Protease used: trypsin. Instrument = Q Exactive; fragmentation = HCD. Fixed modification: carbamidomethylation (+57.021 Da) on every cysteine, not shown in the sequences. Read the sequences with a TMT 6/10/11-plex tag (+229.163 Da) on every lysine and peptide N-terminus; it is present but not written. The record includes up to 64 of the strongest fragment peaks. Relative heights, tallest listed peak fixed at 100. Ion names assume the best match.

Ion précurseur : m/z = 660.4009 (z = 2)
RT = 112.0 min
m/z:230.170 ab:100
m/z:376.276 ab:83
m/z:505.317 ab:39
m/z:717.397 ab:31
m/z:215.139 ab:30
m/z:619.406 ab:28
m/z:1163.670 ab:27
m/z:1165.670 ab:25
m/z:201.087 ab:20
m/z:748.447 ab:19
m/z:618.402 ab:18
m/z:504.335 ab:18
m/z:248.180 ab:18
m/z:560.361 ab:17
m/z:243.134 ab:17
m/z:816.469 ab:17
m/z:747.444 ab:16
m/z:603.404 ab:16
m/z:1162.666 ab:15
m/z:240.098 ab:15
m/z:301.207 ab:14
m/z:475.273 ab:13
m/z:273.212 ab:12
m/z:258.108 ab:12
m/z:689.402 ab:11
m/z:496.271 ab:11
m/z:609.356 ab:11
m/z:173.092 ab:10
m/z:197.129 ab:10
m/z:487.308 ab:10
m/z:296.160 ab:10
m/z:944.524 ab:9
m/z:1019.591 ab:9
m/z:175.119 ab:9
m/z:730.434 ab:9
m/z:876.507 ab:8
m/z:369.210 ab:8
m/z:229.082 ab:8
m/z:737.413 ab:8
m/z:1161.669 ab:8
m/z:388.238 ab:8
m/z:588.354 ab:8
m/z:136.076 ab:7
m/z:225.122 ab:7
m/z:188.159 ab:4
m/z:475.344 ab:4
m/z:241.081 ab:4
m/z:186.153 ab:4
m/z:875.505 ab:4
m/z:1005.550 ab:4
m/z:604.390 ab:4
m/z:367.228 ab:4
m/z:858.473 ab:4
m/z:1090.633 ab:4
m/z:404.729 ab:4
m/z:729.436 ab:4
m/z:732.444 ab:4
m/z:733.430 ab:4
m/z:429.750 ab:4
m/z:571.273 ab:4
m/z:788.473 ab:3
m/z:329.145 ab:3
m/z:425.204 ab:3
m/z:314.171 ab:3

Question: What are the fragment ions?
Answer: 376.28: y1, 504.34: y2, 603.40: y3, 732.44: y4, 1019.59: y7, 301.21: b1, 388.24: b2, 475.27: b3, 588.35: b4, 717.40: b5, 816.47: b6, 944.52: b7, 487.31: y2-NH3, 273.21: a1, 560.36: a4, 689.40: a5, 788.47: a6, 230.17: cleaved tag

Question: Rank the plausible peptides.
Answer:
- ASSLEVQK (prob. 99%)

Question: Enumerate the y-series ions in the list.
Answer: y1, y2, y3, y4 and y7.

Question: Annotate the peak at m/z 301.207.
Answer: m/z 301.207 is labelled b1, which refers to the first residue (A), charge 1+.

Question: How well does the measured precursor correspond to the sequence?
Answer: The m/z calculates to 660.4004, so the error is +0.8 ppm.

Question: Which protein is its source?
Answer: Protein CIP2A (CIP2A, Q8TCG1), residues 850 to 857.